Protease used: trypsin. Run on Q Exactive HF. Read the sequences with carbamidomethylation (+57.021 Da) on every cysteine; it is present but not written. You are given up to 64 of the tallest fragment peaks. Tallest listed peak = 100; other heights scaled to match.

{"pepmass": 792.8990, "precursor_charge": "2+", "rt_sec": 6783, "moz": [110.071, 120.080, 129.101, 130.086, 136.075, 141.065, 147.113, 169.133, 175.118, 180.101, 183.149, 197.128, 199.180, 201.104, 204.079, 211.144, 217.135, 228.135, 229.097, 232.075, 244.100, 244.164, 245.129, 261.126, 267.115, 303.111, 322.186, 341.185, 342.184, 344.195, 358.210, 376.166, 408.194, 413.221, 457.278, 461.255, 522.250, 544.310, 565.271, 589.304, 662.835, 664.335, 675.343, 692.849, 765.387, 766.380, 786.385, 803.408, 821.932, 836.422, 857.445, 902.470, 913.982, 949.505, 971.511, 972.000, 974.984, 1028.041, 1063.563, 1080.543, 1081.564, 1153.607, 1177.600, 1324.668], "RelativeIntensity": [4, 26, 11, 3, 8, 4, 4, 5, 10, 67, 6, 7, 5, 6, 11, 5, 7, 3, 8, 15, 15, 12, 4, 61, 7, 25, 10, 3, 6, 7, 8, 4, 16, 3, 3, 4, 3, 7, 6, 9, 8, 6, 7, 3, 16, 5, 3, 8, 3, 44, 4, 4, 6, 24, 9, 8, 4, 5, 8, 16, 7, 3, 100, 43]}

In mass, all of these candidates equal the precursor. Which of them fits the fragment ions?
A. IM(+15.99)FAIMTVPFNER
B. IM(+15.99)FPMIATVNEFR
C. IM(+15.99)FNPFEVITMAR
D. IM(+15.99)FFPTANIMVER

It is B, IM(+15.99)FPMIATVNEFR. Count of matched b and y ions: 8 for A, 14 for B, 8 for C and 7 for D.

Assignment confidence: 0.99
Annotation: y10 1177.600; b2 261.126; y7 836.422; y11 1324.668; immonium F 120.080; y8 949.505; y6 765.387; y9 1080.543; b3 408.194; y2 322.186; y1 175.118; y10^2 589.304; y11^2 662.835; b2-64 197.128; b3-64 344.195; y4 565.271; y5 664.335; internal PMI 342.184; internal FPM 376.166; internal FP 245.129; internal PMIA 413.221